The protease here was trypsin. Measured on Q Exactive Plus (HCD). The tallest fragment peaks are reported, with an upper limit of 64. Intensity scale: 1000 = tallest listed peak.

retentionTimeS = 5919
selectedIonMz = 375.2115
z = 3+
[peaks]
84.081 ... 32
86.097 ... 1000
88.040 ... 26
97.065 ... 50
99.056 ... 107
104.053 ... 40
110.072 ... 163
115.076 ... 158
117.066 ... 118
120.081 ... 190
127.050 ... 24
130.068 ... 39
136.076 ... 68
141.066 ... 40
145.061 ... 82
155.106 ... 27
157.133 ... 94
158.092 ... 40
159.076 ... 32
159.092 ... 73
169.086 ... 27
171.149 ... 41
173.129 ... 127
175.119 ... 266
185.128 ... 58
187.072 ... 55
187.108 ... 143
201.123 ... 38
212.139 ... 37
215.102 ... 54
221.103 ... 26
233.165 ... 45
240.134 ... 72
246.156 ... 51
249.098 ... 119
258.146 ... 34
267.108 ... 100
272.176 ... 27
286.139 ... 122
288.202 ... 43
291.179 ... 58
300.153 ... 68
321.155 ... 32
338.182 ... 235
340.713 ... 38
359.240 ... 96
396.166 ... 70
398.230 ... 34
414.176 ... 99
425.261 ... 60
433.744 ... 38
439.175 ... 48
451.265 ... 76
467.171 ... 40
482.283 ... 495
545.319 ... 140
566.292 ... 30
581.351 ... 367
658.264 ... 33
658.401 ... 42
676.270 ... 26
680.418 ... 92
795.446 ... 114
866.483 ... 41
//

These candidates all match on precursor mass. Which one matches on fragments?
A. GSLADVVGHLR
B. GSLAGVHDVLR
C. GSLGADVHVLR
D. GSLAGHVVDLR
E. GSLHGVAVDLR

Choose A, GSLADVVGHLR.

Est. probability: 0.99
Assignments:
y1 175.119
y2 288.202
y3 425.261
y4 482.283
y5 581.351
y5^2 291.179
y6 680.418
y6^2 340.713
y7 795.446
y7^2 398.230
y8 866.483
y8^2 433.744
b2 145.061
b3 258.146
y1-NH3 158.092
b2-H2O 127.050
b3-H2O 240.134
a2 117.066
internal-LA-CO 157.133
internal-AD-CO 159.076
internal-SL-CO 173.129
internal-LA 185.128
internal-AD 187.072
internal-DV-CO 187.108
internal-SL 201.123
internal-DV 215.102
internal-ADV 286.139
internal-LAD 300.153
Imm-L/I 86.097
Imm-D 88.040
Imm-H 110.072
Another precursor seems to contribute: EHFFDLYR, charge 3, m/z 376.18; its peaks: b2 267.108, y2 338.182, b3 414.176, y3 451.265, y4 566.292, b5 676.270